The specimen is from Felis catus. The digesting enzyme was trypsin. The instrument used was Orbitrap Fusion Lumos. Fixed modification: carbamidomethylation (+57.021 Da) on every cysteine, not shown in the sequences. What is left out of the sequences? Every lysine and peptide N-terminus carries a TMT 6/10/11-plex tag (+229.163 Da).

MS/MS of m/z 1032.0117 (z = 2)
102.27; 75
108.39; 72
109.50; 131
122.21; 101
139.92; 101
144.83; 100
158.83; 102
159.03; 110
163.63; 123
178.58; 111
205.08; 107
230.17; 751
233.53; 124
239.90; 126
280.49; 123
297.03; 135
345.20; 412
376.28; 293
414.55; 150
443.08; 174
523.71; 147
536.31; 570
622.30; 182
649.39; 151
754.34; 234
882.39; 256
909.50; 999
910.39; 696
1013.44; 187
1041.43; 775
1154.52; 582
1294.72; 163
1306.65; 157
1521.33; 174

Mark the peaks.
376.28  y1
536.31  y2
649.39  y3
909.50  y5
345.20  b1
622.30  b3
910.39  b6
1041.43  b7
1154.52  b8
882.39  a6
1013.44  a7
230.17  cleaved tag

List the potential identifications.
DYNCGAMLPYICK
Assignment confidence: firm, 99%
Next best: nothing close